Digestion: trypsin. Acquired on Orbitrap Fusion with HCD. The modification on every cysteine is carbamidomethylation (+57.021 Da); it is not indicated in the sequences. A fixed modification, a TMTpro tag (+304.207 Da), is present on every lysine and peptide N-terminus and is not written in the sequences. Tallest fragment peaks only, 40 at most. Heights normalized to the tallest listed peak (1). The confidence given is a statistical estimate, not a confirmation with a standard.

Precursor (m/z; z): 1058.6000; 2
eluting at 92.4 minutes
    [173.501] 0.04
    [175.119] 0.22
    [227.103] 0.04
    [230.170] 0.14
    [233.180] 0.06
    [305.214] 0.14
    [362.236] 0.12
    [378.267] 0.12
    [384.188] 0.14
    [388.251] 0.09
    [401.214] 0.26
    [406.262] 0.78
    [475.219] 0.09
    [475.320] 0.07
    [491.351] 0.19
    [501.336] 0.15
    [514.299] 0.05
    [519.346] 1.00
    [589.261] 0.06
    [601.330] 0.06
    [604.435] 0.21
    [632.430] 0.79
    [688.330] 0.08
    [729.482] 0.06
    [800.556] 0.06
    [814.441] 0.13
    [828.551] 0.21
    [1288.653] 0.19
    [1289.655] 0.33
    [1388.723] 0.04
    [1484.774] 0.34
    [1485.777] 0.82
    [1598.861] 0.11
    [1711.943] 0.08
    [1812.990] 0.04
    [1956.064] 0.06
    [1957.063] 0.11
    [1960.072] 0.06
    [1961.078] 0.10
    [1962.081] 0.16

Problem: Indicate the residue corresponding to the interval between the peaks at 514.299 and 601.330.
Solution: The gap amounts to 87.031; the matching residue is serine (S) at residue mass 87.032.

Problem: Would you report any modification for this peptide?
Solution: Modifications to report: none.

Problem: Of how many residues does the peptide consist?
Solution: 16 residues in total.

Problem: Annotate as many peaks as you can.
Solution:
175.119  y1 +R
401.214  y3 +PE
514.299  y4 +I
601.330  y5 +S
814.441  y7 +NV
1288.653  y11
1484.774  y13 +PV
406.262  b1 +T
519.346  b2 +L
632.430  b3 +L
729.482  b4 +P
828.551  b5 +V
384.188  y3-NH3
501.336  b2-H2O
378.267  a1
491.351  a2
604.435  a3
800.556  a5
227.103  PE internal
475.219  PTFE internal
589.261  PTFEN internal
688.330  PTFENV internal
305.214  whole tag

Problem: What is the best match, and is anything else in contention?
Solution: TLLPVPTFENVSIPER (99%)

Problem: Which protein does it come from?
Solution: Large ribosomal subunit protein uL16m (Mrpl16, Q5M818), residues 32 to 47.

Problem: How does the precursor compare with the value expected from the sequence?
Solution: Error in ppm: -2.2 (calculated m/z 1058.6023).